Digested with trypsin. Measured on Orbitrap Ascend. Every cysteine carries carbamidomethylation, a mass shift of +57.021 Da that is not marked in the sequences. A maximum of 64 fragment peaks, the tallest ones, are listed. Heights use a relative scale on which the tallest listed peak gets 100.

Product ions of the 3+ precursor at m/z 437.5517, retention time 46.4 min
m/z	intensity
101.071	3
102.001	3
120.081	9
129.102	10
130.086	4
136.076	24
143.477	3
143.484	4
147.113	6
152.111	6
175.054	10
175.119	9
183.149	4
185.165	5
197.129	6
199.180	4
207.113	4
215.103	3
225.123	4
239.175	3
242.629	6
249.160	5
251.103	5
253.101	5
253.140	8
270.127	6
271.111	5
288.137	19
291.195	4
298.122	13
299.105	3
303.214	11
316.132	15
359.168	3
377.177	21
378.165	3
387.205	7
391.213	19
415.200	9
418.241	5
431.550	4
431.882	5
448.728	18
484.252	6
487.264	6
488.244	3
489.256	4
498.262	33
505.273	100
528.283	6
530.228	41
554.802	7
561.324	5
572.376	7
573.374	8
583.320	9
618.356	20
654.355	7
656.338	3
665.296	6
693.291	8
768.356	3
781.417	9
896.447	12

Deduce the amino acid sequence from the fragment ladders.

Precursor at m/z 437.5517 and 3+, hence neutral mass 1309.633 Da.

y ladder (C-terminus first), start = water + proton (19.018):
y1 147.113: +128.095 = K
y2 303.214: +156.101 = R
y3 418.241: +115.027 = D
y4 505.273: +87.032 = S
y5 618.356: +113.083 = L/I
y6 781.417: +163.061 = Y
y7 896.447: +115.030 = D
Step from the final y ion to the whole peptide (MH+): 414.19 = a stretch that the mass alone does not identify

Reading the b ions from the N-terminus, with a proton (1.007) as the start:
b2 316.132: +315.125 = a gap that fits E + W (order open)
b3 415.200: +99.068 = V
b4 530.228: +115.028 = D
b5 693.291: +163.063 = Y

From these steps alone: [315.125 Da]VDYLSDRK. Each L may be isoleucine.

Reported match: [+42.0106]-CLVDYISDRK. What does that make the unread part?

315.125 = [+42.0106]-C[+57.0215]L (calculated 315.125)
The peptide's calculated mass is 1309.634 Da.

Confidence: 90%
Fragment annotation:
147.113,y1 +K
303.214,y2 +R
152.111,y2++
418.241,y3 +D
505.273,y4 +S
253.140,y4++
618.356,y5 +I
781.417,y6 +Y
391.213,y6++
896.447,y7 +D
448.728,y7++
498.262,y8++ +V
554.802,y9++ +L
316.132,b2 +[+42.0106]-CL
415.200,b3 +V
530.228,b4 +D
693.291,b5 +Y
129.102,y1-H2O
130.086,y1-NH3
487.264,y4-H2O
488.244,y4-NH3
489.256,y8-H2O++
298.122,b2-H2O
175.054,a1
288.137,a2
387.205,a3
665.296,a5
431.550,parent-H2O+++
215.103,internal VD
359.168,internal SDR
378.165,internal VDY
136.076,immonium Y
431.882,parent-H2O+++ M+1